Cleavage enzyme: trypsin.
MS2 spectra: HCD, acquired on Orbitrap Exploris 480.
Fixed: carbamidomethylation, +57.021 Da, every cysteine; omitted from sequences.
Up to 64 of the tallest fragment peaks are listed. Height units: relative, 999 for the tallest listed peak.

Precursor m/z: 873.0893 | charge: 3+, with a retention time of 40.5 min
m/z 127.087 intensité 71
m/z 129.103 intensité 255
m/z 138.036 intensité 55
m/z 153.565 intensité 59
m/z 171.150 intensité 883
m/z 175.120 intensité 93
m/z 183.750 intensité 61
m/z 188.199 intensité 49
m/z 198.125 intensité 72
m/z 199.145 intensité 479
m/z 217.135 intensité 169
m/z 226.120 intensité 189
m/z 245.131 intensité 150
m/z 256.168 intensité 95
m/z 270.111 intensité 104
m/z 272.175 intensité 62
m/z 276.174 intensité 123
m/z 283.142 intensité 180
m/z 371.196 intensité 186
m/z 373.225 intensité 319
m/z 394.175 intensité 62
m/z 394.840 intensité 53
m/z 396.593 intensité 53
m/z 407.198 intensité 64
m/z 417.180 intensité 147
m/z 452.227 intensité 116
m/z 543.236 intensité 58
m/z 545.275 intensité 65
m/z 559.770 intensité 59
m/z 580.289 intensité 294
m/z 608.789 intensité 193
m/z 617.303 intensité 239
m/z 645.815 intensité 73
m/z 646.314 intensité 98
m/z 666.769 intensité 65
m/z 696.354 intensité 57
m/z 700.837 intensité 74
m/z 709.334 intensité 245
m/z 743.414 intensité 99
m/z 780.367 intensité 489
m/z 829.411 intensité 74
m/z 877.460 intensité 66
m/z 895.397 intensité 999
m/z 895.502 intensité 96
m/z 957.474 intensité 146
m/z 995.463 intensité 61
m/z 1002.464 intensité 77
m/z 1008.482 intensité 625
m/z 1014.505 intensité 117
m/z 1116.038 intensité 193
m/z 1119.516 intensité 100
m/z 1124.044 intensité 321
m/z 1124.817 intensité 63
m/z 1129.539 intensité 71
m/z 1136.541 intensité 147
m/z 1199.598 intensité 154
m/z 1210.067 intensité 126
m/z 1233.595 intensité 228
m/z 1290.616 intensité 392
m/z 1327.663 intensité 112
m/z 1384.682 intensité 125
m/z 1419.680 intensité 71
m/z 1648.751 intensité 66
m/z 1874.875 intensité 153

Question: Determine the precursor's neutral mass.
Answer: (m/z − 1.00728) × 3 = 2616.246 Da.

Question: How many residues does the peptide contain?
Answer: The peptide is 23 residues long.

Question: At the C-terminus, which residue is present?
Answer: The residue is arginine (R).

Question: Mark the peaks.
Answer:
175.120 y1
452.227 y3
580.289 y4
709.334 y5
780.367 y6
895.397 y7
1008.482 y8
1136.541 y9
1233.595 y10
617.303 y10^2+
1290.616 y11
645.815 y11^2+
1648.751 y14
1874.875 y16
1124.044 y19^2+
1210.067 y21^2+
199.145 b2
256.168 b3
371.196 b4
743.414 b7
1199.598 b11
1327.663 b12
1384.682 b13
1119.516 y9-NH3
559.770 y9-H2O^2+
608.789 y10-NH3^2+
700.837 y12-H2O^2+
171.150 a2
198.125 int(PQ-CO)
217.135 int(PF-CO)
226.120 int(PQ)
245.131 int(PF)
270.111 int(GDP)
276.174 int(FK)
283.142 int(QGP)
373.225 int(PFK)
417.180 int(GDPF)
646.314 y11^2+ iso1

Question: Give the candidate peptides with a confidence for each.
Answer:
* VVGDPFKPETEQGPQIDAEQYNR: 99%

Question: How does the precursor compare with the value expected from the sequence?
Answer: m/z calculated: 873.0891. Resulting error: +0.2 ppm.

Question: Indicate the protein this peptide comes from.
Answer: aldehyde dehydrogenase (NAD(+)) (LOC113503573, A0A7E5WMP6), residues 339 to 361.

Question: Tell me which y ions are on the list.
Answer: y1, y3, y4, y5, y6, y7, y8, y9, y10, y11, y14, y16, y19 and y21.

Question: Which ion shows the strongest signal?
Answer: m/z 895.397 represents y7, namely the last 7 residues (DAEQYNR), charge 1+.